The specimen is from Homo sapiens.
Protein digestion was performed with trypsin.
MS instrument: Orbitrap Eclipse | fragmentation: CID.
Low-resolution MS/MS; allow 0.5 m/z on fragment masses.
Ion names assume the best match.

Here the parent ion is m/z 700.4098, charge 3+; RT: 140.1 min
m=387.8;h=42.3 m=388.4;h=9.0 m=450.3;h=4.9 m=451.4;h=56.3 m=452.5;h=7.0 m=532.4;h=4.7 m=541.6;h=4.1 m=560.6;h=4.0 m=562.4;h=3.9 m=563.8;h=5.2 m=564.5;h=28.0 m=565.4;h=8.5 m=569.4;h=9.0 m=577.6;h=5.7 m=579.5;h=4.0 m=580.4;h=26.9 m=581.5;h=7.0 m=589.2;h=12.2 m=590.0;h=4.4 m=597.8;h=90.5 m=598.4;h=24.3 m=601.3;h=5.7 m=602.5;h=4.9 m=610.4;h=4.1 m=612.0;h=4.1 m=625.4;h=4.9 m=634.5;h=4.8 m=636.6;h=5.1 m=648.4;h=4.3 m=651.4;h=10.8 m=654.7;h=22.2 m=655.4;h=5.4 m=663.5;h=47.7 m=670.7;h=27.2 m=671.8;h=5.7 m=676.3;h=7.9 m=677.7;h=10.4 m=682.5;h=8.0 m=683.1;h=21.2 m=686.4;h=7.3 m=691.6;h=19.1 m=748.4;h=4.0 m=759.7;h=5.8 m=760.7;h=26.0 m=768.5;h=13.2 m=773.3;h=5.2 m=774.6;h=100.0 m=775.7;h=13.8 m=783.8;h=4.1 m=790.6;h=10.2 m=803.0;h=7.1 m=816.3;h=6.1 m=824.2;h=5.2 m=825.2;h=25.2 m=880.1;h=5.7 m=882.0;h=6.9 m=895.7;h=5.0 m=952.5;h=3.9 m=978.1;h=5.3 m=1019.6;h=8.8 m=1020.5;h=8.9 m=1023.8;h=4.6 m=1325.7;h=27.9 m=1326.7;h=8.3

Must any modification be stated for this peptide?
Yes. The peptide carries the following: a TMTpro tag on the N-terminus and a TMTpro tag on K13.

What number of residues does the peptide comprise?
The peptide is 13 residues long.

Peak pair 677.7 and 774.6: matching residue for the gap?
That is a gap of 96.9, so it matches proline (P) (residue mass 97.1).

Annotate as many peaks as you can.
451.4 = y(1)+ | 564.5 = y(2)+ | 677.7 = y(3)+ | 774.6 = y(4)+ | 387.8 = y(4)++ | 895.7 = b(5)+ | 1023.8 = b(6)+ | 569.4 = b(7)++ | 597.8 = b(8)++ | 1325.7 = b(9)+ | 663.5 = b(9)++ | 768.5 = b(11)++ | 825.2 = b(12)++ | 452.5 = y(1)+ isotope | 565.4 = y(2)+ isotope | 775.7 = y(4)+ isotope | 1326.7 = b(9)+ isotope

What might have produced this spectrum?
1. (+304.21)-YLSNLQNGMPLLK(+304.21): 99%

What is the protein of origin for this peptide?
Lipopolysaccharide-responsive and beige-like anchor protein (LRBA, P50851), residues 554 to 566.

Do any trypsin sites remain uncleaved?
None present.

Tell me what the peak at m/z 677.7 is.
The ion at m/z 677.7 is y(3)+, corresponding to the last 3 residues (LLK), charge 1+.